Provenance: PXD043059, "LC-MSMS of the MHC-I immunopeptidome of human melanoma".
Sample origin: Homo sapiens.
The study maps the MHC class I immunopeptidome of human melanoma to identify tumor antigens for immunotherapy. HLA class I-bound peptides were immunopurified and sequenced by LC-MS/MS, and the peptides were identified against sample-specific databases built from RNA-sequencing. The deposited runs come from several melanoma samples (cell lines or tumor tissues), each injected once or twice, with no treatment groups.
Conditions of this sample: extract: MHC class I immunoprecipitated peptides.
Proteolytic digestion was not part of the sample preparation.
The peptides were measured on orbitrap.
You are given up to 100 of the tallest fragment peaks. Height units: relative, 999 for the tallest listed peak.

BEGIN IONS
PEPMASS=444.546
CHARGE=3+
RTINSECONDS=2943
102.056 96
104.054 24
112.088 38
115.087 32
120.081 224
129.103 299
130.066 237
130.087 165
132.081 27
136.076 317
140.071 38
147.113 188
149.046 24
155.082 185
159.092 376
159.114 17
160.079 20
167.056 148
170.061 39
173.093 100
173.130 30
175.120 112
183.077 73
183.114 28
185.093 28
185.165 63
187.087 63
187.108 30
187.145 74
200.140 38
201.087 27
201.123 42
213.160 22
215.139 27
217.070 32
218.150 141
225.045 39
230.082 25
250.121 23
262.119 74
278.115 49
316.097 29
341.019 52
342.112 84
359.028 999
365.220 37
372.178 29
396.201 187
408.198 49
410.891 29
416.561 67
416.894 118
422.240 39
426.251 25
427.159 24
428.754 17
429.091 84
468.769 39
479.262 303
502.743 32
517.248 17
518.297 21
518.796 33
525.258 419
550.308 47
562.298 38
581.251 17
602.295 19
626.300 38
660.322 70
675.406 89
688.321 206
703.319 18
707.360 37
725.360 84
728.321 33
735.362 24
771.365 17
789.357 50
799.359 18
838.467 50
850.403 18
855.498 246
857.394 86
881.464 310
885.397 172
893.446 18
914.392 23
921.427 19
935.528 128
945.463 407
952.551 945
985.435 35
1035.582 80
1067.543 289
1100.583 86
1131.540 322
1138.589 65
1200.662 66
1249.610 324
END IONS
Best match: EAWRYM[Oxidation]GGFAK, probability 99%
PTMs: oxidation on M6
Calculated monoisotopic mass: 1330.6128 Da
Matched intensity: 44%
Protein match: NADH dehydrogenase [ubiquinone] 1 beta subcomplex subunit 3 (NDUFB3, O43676)
Location: 49-59
Taxon: Homo sapiens
Observed mass: 1330.616 Da
Order taken from the database: E1-A2
Fragment ions:
- 102.056: a_1+
- 104.054: imm(M)
- 112.088: imm(R-NH3)
- 120.081: imm(F)
- 129.103: y_1-H2O+
- 130.087: y_1-NH3+
- 136.076: imm(Y)
- 147.113: y_1+
- 159.092: imm(W)
- 173.093: a_2+
- 183.077: b_2-H2O+
- 183.114: y_3++
- 200.140: y_2-H2O+
- 201.087: b_2+
- 201.123: y_2-NH3+
- 218.150: y_2+
- 262.119: internal GGF
- 365.220: y_3+
- 422.240: y_4+
- 479.262: y_5+
- 525.258: b_4-H2O+
- 562.298: y_6-CH4SO+
- 626.300: y_6+
- 688.321: b_5-H2O+
- 725.360: y_7-CH4SO+
- 789.357: y_7+
- 881.464: y_8-CH4SO+
- 945.463: y_8+
- 1067.543: y_9-CH4SO+
- 1131.540: y_9+